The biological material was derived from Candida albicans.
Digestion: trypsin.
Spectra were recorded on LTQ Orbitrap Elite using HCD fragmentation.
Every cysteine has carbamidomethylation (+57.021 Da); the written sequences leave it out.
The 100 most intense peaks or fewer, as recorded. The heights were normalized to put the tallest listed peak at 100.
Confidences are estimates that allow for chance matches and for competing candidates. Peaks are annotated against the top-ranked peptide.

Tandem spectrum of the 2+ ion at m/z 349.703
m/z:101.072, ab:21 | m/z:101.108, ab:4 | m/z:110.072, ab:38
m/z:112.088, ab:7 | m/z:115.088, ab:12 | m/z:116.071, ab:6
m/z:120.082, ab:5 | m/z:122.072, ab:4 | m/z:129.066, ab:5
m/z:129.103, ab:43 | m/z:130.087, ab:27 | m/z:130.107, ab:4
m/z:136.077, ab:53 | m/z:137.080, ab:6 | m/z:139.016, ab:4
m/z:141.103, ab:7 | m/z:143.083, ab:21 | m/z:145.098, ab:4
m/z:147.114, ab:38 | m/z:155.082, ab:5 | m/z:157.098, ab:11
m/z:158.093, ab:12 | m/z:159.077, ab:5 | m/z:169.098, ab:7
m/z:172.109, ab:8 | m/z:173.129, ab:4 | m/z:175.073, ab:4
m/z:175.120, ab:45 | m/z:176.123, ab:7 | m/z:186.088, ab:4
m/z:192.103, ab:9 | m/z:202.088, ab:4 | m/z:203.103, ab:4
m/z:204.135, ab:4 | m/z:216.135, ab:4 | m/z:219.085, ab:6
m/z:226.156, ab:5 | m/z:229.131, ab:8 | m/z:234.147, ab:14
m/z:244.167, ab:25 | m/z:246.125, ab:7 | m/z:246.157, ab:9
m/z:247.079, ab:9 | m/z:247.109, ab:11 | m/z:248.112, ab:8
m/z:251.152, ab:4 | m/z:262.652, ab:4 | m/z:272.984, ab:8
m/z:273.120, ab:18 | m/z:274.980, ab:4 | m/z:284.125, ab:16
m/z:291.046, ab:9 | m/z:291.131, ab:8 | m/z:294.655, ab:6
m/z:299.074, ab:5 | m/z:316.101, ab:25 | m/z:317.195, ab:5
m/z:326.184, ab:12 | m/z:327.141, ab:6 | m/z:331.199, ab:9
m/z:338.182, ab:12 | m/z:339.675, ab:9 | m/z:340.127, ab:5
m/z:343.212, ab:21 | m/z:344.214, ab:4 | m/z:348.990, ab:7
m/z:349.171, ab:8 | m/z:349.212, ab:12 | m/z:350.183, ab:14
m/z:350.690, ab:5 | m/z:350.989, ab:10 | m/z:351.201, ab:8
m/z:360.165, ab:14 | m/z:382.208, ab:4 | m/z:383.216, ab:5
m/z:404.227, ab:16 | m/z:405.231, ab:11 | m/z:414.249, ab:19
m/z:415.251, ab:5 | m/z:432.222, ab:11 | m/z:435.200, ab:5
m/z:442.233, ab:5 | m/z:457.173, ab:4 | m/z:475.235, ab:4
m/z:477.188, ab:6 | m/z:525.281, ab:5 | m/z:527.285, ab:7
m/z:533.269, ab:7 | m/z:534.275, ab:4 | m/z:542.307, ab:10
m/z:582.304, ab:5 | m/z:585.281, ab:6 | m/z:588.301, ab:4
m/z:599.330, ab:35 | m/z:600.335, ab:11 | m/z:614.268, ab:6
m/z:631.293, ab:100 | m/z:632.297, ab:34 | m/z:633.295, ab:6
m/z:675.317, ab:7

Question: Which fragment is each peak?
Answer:
ion	m/z
y1+	175.120
y2+	246.157
y3+	343.212
y4+	414.249
y5+	542.307
y6+	599.330
b2+	157.098
y1-NH3+	158.093
y2-NH3+	229.131
y3-NH3+	326.184
y5-NH3+	525.281
y6-NH3+	582.304
b4-H2O+	338.182
a2+	129.103
Q immonium	101.072
R-NH3 immonium	112.088
a2+ iso1	130.107
y1+ iso1	176.123
y3+ iso1	344.214
y4+ iso1	415.251
y6+ iso1	600.335

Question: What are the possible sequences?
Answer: VGQAPAR
Confidence in the match: near certain

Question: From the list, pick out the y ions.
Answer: y1, y2, y3, y4, y5 and y6.